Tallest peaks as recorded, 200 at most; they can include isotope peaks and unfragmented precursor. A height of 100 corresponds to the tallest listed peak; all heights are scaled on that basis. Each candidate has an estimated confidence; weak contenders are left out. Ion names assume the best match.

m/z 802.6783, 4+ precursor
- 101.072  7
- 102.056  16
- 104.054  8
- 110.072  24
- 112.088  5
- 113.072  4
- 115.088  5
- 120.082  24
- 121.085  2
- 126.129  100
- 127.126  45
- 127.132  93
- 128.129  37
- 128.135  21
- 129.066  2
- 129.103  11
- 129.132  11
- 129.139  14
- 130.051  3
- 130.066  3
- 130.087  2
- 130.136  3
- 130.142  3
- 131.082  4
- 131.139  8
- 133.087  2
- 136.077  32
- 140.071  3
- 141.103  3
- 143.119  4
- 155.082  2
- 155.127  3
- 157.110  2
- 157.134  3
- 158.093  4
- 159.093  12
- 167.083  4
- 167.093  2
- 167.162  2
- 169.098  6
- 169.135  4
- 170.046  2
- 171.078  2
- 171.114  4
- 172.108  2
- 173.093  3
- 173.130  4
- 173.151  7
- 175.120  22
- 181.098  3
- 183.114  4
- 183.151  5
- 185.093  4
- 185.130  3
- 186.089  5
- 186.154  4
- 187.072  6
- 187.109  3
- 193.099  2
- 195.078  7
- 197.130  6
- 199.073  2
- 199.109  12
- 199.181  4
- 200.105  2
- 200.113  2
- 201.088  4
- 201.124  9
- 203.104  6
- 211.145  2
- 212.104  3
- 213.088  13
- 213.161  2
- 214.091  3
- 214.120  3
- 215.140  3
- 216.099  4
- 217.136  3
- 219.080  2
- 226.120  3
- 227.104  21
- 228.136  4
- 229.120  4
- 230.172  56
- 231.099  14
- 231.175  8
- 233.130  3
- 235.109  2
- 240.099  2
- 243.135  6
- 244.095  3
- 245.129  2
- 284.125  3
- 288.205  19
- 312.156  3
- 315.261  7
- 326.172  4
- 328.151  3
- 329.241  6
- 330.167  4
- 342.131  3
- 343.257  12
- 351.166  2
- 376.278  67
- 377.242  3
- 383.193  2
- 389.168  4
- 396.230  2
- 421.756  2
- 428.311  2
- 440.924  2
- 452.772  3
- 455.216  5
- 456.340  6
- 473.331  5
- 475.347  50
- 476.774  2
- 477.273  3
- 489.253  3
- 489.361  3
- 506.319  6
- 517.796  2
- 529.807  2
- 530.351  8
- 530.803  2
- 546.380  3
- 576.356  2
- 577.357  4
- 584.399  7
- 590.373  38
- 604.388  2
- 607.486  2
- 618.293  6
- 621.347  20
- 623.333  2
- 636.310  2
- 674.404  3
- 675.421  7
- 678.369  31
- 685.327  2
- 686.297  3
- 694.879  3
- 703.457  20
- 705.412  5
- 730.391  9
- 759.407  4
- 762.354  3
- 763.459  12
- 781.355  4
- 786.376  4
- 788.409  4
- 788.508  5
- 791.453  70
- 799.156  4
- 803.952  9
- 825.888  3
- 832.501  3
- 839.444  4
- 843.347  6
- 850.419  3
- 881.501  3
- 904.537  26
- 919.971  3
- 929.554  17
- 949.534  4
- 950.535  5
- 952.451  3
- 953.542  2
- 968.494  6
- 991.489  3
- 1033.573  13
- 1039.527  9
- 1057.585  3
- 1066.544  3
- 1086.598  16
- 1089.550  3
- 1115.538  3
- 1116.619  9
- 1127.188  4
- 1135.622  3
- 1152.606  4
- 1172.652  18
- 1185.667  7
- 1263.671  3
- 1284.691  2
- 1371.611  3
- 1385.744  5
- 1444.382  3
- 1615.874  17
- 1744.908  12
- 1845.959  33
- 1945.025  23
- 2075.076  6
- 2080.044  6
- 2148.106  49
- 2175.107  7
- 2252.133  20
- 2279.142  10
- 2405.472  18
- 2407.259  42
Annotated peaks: [(376.278, "y1 +K[+229.1629]"), (475.347, "y2 +V"), (590.373, "y3 +D"), (703.457, "y4 +I"), (832.501, "y5 +E"), (929.554, "y6 +P"), (530.803, "y7²⁺ +M"), (694.879, "y10²⁺ +RGD"), (1615.874, "y12 +VQ"), (1744.908, "y13 +E"), (1845.959, "y14 +T"), (1945.025, "y15 +V"), (2175.107, "y17 +TE"), (343.257, "b1 +[+229.1629]-I"), (506.319, "b2 +Y"), (621.347, "b3 +D"), (678.369, "b4 +G"), (791.453, "b5 +L"), (904.537, "b6 +L"), (1033.573, "b7 +E"), (1263.671, "b9 +TE"), (2148.106, "b17"), (2279.142, "b18 +M"), (1116.619, "b8-H2O"), (315.261, "a1"), (763.459, "a5"), (143.119, "int. GL-CO"), (171.114, "int. GL"), (173.130, "int. VT-CO"), (183.114, "int. VT-H2O"), (199.109, "int. PE-CO"), (201.124, "int. VT"), (203.104, "int. ET-CO"), (213.088, "int. ET-H2O"), (215.140, "int. LE-CO"), (227.104, "int. PE"), (228.136, "int. VQ"), (229.120, "int. EV"), (231.099, "int. ET"), (243.135, "int. LE"), (312.156, "int. TEV-H2O"), (330.167, "int. TEV"), (455.216, "int. PEID"), (101.072, "Q immonium"), (102.056, "E immonium"), (104.054, "M immonium"), (112.088, "R-NH3 immonium"), (136.077, "Y immonium"), (230.172, "whole tag"), (126.129, "tag reporter"), (127.126, "tag reporter"), (127.132, "tag reporter"), (128.129, "tag reporter"), (128.135, "tag reporter"), (129.132, "tag reporter"), (129.139, "tag reporter"), (130.136, "tag reporter"), (130.142, "tag reporter"), (131.139, "tag reporter"), (200.113, "int. PE-CO iso1"), (214.091, "int. ET-H2O iso1"), (231.175, "whole tag iso1")]
Candidate: [+229.1629]-IYDGLLETEVTEVQRGDMPEIDVK[+229.1629] (prob. 99%)
Calculated mass: 3206.6786 Da | Share of listed intensity explained: 63% | Backbone bonds with an ion: 19 of 23 | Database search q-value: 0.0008 | Protein: Phosphoenolpyruvate synthase (ppsA, Q0KA33) | Neutral mass: 3206.684 Da | Stretches of unproven order: T8-E9, V13-Q14, R15-D17

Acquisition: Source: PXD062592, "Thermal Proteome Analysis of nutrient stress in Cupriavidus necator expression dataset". Source species: Cupriavidus necator H16. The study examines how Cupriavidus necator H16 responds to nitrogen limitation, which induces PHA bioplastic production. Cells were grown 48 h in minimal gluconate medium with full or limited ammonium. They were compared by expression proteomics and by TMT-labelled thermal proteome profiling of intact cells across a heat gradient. Sample conditions: strain: H16; material: cells. Proteolysis was carried out with trypsin. Analysis was carried out on Q Exactive. The peak lists were processed by MaxQuant, which moves fragments of known charge to their 1+ m/z.